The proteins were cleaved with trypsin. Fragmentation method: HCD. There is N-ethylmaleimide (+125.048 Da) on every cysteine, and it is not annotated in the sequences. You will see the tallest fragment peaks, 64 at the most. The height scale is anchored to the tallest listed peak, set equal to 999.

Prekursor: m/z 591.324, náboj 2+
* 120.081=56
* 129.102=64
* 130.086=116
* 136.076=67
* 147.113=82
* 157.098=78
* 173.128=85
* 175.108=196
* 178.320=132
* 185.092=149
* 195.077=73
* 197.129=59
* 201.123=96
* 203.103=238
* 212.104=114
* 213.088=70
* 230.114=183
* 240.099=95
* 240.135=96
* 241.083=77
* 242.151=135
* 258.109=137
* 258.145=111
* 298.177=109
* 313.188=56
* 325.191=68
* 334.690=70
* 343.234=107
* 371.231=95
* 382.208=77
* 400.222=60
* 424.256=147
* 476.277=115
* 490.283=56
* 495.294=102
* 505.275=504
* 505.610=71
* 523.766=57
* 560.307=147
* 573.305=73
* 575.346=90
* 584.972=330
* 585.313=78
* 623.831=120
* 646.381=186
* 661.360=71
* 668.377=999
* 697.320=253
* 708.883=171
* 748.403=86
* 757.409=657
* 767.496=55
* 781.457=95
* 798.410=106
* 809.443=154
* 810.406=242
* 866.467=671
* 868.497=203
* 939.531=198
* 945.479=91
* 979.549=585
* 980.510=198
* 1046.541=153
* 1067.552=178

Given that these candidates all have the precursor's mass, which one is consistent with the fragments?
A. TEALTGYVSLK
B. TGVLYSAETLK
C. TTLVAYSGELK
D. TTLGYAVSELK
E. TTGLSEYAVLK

(D)
Match counts for b and y ions: 2 for A, 4 for B, 5 for C, 9 for D and 5 for E.

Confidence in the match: confident
Ions assigned: 129.102 = y1-H2O, 130.086 = y1-NH3, 136.076 = imm Y, 147.113 = y1, 175.108 = a2, 185.092 = b2-H2O, 203.103 = b2, 240.135 = AVS-H2O internal, 258.145 = AVS internal, 298.177 = b3-H2O, 371.231 = y3-H2O, 476.277 = y4, 490.283 = y9²⁺, 575.346 = y5, 646.381 = y6, 809.443 = y7, 866.467 = y8, 979.549 = y9